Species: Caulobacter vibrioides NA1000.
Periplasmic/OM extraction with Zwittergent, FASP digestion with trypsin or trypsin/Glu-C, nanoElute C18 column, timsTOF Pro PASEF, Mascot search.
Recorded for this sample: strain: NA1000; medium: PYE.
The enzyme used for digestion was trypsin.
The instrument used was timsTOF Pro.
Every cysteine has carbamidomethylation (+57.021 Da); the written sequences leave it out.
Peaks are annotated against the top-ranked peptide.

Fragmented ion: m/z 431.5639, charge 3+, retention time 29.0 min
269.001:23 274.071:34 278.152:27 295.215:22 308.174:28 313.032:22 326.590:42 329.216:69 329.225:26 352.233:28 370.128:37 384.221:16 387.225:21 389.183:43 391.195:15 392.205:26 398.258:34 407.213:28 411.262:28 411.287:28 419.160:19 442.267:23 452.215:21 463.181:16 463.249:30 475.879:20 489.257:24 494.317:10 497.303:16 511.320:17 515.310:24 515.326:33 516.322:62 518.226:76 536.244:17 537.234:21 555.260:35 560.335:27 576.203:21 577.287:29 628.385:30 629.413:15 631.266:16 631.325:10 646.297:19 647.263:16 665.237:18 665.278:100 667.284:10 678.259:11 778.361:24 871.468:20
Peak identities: 278.152 y2 +MK, 665.278 y5 +EEE, 778.361 y6 +L, 329.216 b3 +KSL, 389.183 y3-H2O, 518.226 y4-H2O, 647.263 y5-H2O, 411.262 b4-NH3, 497.303 b5-H2O, 387.225 internal-SLVS
Peptide candidates:
1) KSLVSLEEEMK [0.50]
2) KSLVSIEEEMK [0.50]
Leucine and isoleucine cannot be told apart here.
Precursor neutral mass: 1291.670 Da